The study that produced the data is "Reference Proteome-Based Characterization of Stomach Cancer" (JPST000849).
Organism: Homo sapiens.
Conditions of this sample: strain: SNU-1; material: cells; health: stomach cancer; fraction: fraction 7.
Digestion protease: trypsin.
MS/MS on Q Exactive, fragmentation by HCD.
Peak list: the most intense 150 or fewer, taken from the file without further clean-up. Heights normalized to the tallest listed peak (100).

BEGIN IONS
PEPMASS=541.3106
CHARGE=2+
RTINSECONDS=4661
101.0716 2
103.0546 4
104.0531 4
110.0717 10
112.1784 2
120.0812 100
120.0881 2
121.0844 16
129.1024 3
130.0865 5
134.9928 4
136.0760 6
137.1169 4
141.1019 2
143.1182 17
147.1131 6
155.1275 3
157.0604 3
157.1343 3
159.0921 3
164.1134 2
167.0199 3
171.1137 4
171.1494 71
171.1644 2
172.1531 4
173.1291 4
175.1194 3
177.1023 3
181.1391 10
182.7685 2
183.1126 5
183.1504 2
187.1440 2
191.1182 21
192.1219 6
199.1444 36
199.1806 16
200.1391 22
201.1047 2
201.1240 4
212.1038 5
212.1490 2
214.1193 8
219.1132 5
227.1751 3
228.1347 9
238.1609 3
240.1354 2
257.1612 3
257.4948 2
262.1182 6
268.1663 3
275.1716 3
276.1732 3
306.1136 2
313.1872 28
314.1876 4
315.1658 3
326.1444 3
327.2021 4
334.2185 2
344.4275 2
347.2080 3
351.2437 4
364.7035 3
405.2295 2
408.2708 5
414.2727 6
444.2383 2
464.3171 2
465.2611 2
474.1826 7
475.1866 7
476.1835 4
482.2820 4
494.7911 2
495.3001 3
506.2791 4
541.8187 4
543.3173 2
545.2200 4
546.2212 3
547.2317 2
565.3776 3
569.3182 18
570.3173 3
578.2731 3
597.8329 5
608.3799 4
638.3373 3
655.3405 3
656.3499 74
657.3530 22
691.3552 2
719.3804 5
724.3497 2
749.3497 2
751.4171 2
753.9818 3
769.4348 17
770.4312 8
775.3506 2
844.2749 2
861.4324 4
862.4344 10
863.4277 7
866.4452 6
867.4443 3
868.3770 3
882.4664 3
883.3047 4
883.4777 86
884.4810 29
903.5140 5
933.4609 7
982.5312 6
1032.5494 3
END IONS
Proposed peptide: VVNISSMLGR(+6.02)
Chance of being right: 99%
PTMs: a heavy SILAC label on R10
Formula: C39[13C]6H82N14O14S
Precursor mass error: +0.9 ppm
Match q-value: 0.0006
Stretches of unproven order: none
Fragment ions: imm. M = 104.0531 | int(LG-CO) = 143.1182 | y1-NH3 = 164.1134 | int(LG) = 171.1137 | a2 = 171.1494 | a2 13C = 172.1531 | int(IS-CO) = 173.1291 | y1 = 181.1391 | int(IS-H2O) = 183.1126 | b2 = 199.1444 | int(NI-CO) = 200.1391 | int(IS) = 201.1240 | int(VN) = 214.1193 | int(NI) = 228.1347 | y2 = 238.1609 | int(SSM) = 306.1136 | b3 = 313.1872 | b3 13C = 314.1876 | int(NIS) = 315.1658 | int(VNI) = 327.2021 | y3-NH3 = 334.2185 | y3 = 351.2437 | y4-NH3 = 465.2611 | y4 = 482.2820 | y5 = 569.3182 | y5 13C = 570.3173 | y6-H2O = 638.3373 | y6 = 656.3499 | y6 13C = 657.3530 | y7-H2O = 751.4171 | y7 = 769.4348 | y7 13C = 770.4312 | y8-NH3 = 866.4452 | y8-NH3 13C = 867.4443 | y8 = 883.4777 | y8 13C = 884.4810